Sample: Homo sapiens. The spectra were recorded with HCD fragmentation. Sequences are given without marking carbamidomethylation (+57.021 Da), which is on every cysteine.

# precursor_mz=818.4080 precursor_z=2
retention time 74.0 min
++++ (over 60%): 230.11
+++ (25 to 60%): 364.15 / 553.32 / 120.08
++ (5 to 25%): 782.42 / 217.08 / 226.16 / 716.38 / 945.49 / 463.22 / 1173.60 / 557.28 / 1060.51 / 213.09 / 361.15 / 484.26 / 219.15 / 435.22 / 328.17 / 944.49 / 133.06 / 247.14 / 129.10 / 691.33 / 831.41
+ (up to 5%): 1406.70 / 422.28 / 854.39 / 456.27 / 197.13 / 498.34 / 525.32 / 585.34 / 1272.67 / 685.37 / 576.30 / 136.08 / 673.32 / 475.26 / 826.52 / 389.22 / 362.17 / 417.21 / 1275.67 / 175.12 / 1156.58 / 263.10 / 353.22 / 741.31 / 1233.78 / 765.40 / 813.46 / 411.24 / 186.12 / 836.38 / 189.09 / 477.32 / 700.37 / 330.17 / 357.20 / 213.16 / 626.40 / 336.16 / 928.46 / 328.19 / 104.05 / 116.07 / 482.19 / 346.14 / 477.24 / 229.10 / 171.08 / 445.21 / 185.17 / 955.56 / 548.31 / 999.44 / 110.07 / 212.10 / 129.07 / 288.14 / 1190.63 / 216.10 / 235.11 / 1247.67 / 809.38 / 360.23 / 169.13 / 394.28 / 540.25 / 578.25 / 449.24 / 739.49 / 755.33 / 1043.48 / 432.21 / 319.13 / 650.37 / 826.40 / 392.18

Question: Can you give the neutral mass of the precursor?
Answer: 1634.801 Da. Working: subtract the proton mass 1.00728 from the m/z, then multiply by 2.

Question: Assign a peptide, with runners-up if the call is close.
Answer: TDFVLDYPKPVMPN [99%]

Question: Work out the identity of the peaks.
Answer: [(104.05, "Imm-M"), (120.08, "Imm-F"), (133.06, "y1"), (136.08, "Imm-Y"), (169.13, "int(PV-CO)"), (185.17, "int(VL-CO)"), (189.09, "a2"), (197.13, "int(PV)"), (212.10, "y2-H2O"), (213.09, "y2-NH3"), (213.16, "int(VL)"), (217.08, "b2"), (219.15, "int(FV-CO)"), (226.16, "int(PK)"), (229.10, "int(MP)"), (230.11, "y2"), (235.11, "int(DF-CO)"), (247.14, "int(FV)"), (263.10, "int(DF)"), (328.17, "int(PVM)"), (328.19, "int(VLD)"), (336.16, "a3"), (346.14, "b3-H2O"), (360.23, "int(FVL)"), (361.15, "y3"), (362.17, "int(DFV)"), (364.15, "b3"), (389.22, "int(YPK)"), (392.18, "int(LDY)"), (422.28, "int(PKPV)"), (435.22, "a4"), (445.21, "b4-H2O"), (456.27, "int(KPVM)"), (463.22, "b4"), (475.26, "int(DFVL)"), (540.25, "y5-NH3"), (548.31, "a5"), (553.32, "int(PKPVM)"), (557.28, "y5"), (576.30, "b5"), (650.37, "int(PKPVMP)"), (673.32, "b6-H2O"), (685.37, "y6"), (691.33, "b6"), (765.40, "y7-NH3"), (782.42, "y7"), (826.40, "a7"), (836.38, "b7-H2O"), (854.39, "b7"), (928.46, "y8-NH3"), (945.49, "y8"), (1043.48, "y9-NH3"), (1060.51, "y9"), (1156.58, "y10-NH3"), (1173.60, "y10"), (1247.67, "a11"), (1272.67, "y11"), (1275.67, "b11"), (1406.70, "b12")]

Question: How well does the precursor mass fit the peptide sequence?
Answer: A theoretical m/z of 818.4080 puts the error at 0.0 ppm.

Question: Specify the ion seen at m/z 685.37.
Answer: m/z 685.37 corresponds to y6, i.e. the last 6 residues (KPVMPN), charge 1+.